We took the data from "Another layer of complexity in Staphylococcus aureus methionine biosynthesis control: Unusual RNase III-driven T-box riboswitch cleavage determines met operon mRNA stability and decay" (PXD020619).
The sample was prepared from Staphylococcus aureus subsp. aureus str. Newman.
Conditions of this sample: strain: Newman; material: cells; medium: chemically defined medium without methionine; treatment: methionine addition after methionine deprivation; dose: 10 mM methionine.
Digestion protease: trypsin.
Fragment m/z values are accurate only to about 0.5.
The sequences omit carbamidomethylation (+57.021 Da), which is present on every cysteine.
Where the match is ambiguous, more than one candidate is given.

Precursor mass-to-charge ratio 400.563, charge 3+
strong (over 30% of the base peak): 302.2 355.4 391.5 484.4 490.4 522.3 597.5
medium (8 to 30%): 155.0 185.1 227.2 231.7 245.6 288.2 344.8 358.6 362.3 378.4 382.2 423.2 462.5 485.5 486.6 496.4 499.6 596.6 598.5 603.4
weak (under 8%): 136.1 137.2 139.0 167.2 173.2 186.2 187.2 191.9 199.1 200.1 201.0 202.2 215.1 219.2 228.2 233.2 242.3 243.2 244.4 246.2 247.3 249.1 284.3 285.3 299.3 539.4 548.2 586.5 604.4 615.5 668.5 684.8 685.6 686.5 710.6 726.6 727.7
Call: DR[+10.0083]AHILEGLR[+10.0083]
Certainty: very strong, 99%
Formula: C38[13C]12H86N10[15N]8O15
Calculated monoisotopic mass: 1198.6685 Da
Bonds covered: 5 of 9
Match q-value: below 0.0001
Precursor neutral mass: 1198.667 Da
Ion assignments: y(1) at 185.1 | y(3) at 355.4 | y(4) at 484.4 | y(5) at 597.5 | y(5)++ at 299.3 | y(6) at 710.6 | b(4) at 490.4 | b(5) at 603.4 | b(5)++ at 302.2 | b(6)++ at 358.6 | b(7)++ at 423.2 | y(4) 13C at 485.5 | y(5) 13C at 598.5 | b(5) 13C at 604.4